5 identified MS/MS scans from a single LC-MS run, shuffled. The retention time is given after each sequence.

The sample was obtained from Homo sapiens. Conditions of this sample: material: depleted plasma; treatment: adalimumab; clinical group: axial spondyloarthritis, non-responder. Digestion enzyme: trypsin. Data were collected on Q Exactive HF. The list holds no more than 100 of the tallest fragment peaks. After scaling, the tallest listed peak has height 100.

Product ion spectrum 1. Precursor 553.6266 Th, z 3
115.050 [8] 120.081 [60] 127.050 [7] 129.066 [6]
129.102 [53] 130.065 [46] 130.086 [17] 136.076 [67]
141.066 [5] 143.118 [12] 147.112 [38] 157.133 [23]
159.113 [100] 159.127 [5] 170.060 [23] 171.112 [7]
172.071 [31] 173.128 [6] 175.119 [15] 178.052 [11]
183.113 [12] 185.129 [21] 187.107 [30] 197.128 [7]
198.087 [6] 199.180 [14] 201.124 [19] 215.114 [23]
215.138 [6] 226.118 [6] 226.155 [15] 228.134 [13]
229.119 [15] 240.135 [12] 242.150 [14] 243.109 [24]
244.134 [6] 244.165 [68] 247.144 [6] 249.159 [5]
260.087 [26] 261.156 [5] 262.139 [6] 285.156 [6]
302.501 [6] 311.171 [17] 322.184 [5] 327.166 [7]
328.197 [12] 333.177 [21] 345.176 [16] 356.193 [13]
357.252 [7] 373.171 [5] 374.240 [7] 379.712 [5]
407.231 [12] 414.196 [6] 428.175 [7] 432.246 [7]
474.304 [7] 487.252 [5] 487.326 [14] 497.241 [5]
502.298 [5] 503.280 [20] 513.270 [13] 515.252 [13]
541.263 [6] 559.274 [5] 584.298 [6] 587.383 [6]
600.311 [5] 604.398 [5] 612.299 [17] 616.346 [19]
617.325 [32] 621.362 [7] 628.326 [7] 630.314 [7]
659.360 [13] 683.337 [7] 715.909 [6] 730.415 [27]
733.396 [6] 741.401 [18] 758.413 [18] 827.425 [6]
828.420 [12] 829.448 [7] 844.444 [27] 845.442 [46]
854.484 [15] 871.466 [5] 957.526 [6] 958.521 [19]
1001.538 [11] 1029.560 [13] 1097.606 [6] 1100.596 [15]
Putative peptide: SVSDGIAALDLNAVAN[+0.9840]K
Confidence: secure
Identified fragments: 159.11 = a2 | 129.10 = y1-H2O | 845.44 = y8 | 147.11 = y1 | 617.33 = y6 | 187.11 = b2 | 730.42 = y7 | 260.09 = internal-SDG | 333.18 = y3 | 503.28 = y5 | 958.52 = y9 | 130.09 = y1-NH3 | 612.30 = b7-H2O | 1100.60 = y11 | 242.15 = internal-GIA | 1029.56 = y10 | 356.19 = internal-NAVA | 828.42 = y8-NH3 | 630.31 = b7 | 683.34 = b8-H2O | 432.25 = y4 | 428.18 = b5-H2O | 414.20 = internal-DLNA | 262.14 = y2 | 541.26 = b6-H2O | 827.43 = y8-H2O | 285.16 = internal-NAV | 373.17 = internal-SDGI | 559.27 = b6
Elution time: 75.5 minutes

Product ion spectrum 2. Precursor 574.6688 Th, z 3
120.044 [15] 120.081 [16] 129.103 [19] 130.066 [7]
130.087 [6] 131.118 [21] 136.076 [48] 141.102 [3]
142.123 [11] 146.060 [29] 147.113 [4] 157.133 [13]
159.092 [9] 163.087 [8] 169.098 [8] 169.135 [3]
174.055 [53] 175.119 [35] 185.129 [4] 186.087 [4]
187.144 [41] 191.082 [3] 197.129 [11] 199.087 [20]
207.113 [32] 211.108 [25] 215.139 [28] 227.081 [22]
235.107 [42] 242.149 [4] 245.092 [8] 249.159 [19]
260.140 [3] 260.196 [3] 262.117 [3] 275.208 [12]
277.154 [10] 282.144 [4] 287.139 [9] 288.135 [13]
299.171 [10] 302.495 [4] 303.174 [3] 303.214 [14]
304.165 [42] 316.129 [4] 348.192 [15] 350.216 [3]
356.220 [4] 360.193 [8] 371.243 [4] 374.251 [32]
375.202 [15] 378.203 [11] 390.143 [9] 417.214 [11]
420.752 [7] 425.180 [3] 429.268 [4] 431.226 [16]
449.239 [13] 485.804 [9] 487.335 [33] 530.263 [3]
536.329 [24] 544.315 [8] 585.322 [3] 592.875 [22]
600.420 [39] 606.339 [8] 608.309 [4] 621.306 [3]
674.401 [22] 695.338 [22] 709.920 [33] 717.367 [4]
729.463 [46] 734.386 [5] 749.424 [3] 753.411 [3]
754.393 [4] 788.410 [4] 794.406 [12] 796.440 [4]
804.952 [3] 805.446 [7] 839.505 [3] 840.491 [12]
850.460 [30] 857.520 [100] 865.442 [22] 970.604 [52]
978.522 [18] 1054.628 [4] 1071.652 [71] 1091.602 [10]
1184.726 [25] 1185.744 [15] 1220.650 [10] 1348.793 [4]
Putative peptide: LW[+3.9949]AYLTIQELLAKR
Confidence: probable
Identified fragments: 857.52 = y7 | 1071.65 = y9 | 970.60 = y8 | 136.08 = immonium Y | 729.46 = y6 | 235.11 = internal-AY | 304.17 = b2 | 187.14 = internal-LT-CO | 600.42 = y5 | 175.12 = y1 | 709.92 = y12 2+ | 487.34 = y4 | 207.11 = internal-AY-CO | 374.25 = y3 | 215.14 = internal-LT | 1184.73 = y10 | 536.33 = y9 2+ | 674.40 = y11 2+ | 592.88 = y10 2+ | 249.16 = internal-YL-CO | 375.20 = b3 | 348.19 = internal-AYL | 303.21 = y2 | 157.13 = internal-LA-CO | 449.24 = internal-AYLT | 840.49 = y7-NH3 | 378.20 = internal-YLT | 197.13 = internal-LT-H2O | 277.15 = internal-YL | 159.09 = immonium W | 485.80 = y8 2+ | 360.19 = internal-YLT-H2O | 420.75 = y7-NH3 2+ | 734.39 = b6-H2O | 356.22 = internal-ELL | 185.13 = internal-LA | 429.27 = y7 2+ | 1054.63 = y9-NH3 | 796.44 = y13-NH3 2+ | 242.15 = internal-IQ | 839.51 = y7-H2O | 425.18 = internal-W[+3.9949]AY | 804.95 = y13 2+ | 262.12 = internal-W[+3.9949]A
Elution time: 82.6 minutes

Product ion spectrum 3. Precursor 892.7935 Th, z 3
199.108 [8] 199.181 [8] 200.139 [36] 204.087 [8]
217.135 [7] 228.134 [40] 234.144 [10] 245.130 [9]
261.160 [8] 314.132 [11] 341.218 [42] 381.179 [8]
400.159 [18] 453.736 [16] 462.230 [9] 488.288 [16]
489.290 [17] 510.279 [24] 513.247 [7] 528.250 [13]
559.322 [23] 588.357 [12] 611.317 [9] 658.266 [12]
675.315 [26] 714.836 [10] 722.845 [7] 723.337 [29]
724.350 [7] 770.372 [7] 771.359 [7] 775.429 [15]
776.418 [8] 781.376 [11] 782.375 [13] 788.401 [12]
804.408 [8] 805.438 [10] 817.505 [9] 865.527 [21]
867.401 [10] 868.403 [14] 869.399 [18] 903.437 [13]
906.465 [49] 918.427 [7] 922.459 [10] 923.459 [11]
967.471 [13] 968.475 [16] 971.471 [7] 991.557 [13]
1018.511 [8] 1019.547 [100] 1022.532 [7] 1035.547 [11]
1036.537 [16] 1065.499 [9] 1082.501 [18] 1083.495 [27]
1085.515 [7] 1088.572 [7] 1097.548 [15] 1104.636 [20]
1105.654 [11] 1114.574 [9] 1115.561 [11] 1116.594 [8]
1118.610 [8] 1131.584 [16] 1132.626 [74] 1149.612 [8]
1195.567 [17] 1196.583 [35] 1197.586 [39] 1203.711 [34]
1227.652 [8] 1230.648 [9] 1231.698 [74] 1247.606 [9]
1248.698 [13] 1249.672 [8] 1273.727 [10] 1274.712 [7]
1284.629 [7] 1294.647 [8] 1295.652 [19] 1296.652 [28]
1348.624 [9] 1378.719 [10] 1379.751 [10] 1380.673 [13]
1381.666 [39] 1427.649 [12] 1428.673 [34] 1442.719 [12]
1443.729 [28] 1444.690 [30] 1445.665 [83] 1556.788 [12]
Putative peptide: FNRPFLMIIVPTDTQN[+0.9840]IFFM[+15.9949]SK
Confidence: probable
Alternative assignments: FNRPFLMIIVPTDTQ[+0.9840]NIFFM[+15.9949]SK [outside chance]
Identified fragments for the first candidate: 1019.55 = b8 | 1445.67 = y12 | 1231.70 = b10 | 1132.63 = b9 | 906.47 = b7 | 1381.67 = y12-CH4SO | 1203.71 = a10 | 723.34 = y12 2+ | 675.32 = y5 | 510.28 = b8 2+ | 1104.64 = a9 | 453.74 = b7 2+ | 775.43 = b6 | 528.25 = y4 | 903.44 = y7 | 991.56 = a8 | 658.27 = internal-PTDTQN[+0.9840] | 1427.65 = y12-H2O | 788.40 = y6 | 314.13 = internal-PTD | 234.14 = y2 | 1348.62 = y11 | 611.32 = y5-CH4SO | 381.18 = y3
Elution time: 85.7 minutes

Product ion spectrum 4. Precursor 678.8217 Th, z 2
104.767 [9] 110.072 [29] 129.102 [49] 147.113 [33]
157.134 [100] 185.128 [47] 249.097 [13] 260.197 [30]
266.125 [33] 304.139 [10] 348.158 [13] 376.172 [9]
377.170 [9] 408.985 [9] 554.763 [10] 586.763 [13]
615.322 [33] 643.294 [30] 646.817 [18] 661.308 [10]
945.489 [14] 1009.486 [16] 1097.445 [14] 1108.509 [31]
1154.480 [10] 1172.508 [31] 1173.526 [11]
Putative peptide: ALM[+31.9898]DETM[+15.9949]KELK
Confidence: probable
Identified fragments: 157.13 = a2 | 129.10 = y1-H2O | 185.13 = b2 | 147.11 = y1 | 1172.51 = y9 | 643.29 = y10 2+ | 260.20 = y2 | 1009.49 = y8 | 1097.45 = b9 | 945.49 = y8-CH4SO | 348.16 = b3 | 586.76 = y9 2+ | 554.76 = y9-CH4SO 2+
Elution time: 21.1 minutes

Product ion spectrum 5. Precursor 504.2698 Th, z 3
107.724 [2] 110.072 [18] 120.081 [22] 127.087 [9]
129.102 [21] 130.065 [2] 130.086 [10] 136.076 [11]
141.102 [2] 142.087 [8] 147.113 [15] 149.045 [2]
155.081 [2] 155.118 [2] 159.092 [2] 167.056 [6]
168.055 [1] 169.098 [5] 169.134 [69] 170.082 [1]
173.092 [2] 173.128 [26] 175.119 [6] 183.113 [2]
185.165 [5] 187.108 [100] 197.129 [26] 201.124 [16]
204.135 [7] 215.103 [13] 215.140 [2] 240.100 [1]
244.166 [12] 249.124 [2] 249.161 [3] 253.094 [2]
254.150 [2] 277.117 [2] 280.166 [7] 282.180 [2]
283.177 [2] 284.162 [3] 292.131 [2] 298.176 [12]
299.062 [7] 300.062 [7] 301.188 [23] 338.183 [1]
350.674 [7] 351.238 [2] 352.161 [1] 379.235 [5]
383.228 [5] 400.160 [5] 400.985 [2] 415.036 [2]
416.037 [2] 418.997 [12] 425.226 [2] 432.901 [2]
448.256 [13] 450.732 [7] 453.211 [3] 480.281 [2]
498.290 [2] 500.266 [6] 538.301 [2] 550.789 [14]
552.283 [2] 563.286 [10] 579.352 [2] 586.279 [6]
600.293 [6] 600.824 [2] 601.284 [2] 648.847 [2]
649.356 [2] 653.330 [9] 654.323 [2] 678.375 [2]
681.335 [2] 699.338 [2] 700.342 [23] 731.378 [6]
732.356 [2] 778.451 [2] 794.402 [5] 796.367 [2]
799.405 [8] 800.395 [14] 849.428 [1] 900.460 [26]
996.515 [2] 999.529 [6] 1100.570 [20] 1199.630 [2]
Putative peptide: DVPVTVTVHDFPGK
Confidence: secure
Identified fragments: 187.11 = a2 | 169.13 = internal-VP-CO | 900.46 = y8 | 197.13 = internal-VP | 173.13 = internal-VT-CO | 301.19 = y3 | 700.34 = y6 | 120.08 = immonium F | 129.10 = y1-H2O | 1100.57 = y10 | 110.07 = immonium H | 201.12 = internal-VT | 147.11 = y1 | 550.79 = y10 2+ | 215.10 = b2 | 448.26 = y4 | 298.18 = internal-PVT | 563.29 = y5 | 130.09 = y1-NH3 | 127.09 = internal-PG-CO | 799.41 = y7 | 350.67 = y6 2+ | 450.73 = y8 2+ | 280.17 = internal-PVT-H2O | 204.14 = y2 | 999.53 = y9 | 500.27 = y9 2+ | 400.16 = internal-HDF | 284.16 = a3 | 453.21 = internal-TVHD | 1199.63 = y11 | 432.90 = y12 3+ | 498.29 = internal-PVTVT | 253.09 = internal-HD | 183.11 = internal-VT-H2O | 654.32 = b12 2+ | 648.85 = y12 2+ | 283.18 = y3-H2O | 155.08 = internal-PG | 338.18 = internal-TVH | 352.16 = internal-VHD
Elution time: 53.2 minutes